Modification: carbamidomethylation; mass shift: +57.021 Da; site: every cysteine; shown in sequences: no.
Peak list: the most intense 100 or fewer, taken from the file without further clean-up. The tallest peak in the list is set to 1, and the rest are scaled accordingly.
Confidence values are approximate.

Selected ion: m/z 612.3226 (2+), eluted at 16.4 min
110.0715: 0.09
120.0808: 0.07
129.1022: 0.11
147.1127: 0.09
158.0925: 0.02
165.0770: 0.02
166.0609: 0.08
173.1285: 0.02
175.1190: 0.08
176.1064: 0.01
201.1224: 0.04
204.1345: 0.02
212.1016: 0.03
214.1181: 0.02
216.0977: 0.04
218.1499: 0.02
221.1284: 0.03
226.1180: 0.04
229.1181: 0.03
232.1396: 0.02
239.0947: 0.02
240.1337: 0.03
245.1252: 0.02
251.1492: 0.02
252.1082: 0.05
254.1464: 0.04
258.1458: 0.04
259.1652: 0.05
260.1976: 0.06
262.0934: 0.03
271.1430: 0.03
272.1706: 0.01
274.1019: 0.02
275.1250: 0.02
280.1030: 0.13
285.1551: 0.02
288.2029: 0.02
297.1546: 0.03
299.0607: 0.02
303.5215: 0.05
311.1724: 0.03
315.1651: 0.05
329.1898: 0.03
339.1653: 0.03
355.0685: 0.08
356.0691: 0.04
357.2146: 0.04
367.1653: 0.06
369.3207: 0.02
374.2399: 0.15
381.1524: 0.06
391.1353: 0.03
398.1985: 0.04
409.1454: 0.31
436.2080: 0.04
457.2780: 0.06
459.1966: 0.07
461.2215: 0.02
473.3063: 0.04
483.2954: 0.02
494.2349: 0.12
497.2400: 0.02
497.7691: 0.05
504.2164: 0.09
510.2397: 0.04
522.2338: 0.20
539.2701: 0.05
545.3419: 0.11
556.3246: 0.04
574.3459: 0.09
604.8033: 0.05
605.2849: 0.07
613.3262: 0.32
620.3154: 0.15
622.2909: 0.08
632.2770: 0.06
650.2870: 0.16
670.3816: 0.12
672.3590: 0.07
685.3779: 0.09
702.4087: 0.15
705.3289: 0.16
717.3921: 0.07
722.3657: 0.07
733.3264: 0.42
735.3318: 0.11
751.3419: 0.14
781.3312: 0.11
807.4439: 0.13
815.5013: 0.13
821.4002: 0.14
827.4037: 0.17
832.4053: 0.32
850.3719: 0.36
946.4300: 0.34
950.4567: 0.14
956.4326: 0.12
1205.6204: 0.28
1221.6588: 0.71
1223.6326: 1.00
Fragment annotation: [(110.0715, "imm. H"), (129.1022, "y1-H2O"), (147.1127, "y1"), (166.0609, "b1"), (252.1082, "a2"), (260.1976, "y2"), (262.0934, "b2-H2O"), (280.1030, "b2"), (297.1546, "TVN-H2O internal"), (315.1651, "TVN internal"), (357.2146, "y3-NH3"), (367.1653, "b6-H2O++"), (374.2399, "y3"), (381.1524, "a3"), (391.1353, "b3-H2O"), (409.1454, "b3"), (473.3063, "y4"), (494.2349, "a4"), (504.2164, "b4-H2O"), (522.2338, "b4"), (539.2701, "b9++"), (574.3459, "y5"), (622.2909, "a5"), (632.2770, "b5-H2O"), (650.2870, "b5"), (685.3779, "y6-NH3"), (702.4087, "y6"), (733.3264, "b6-H2O"), (751.3419, "b6"), (815.5013, "y7"), (832.4053, "b7-H2O"), (946.4300, "b8-H2O"), (1223.6326, "precursor")]
Peptide candidates:
1) (+27.99)-HNEIQTVNIK - probable, 90%
Mods: formylation on the N-terminus; Matched intensity: 49%; Bond coverage: 9 of 9; Order not shown by the fragments: none

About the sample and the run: Derived from Chlamydomonas reinhardtii. The sample: material: cells, membrane-enriched pellet; treatment: control (UV-B blocked); time: 16 h; medium: High Salt Medium. Cleaved with trypsin. MS/MS acquired on Q Exactive HF.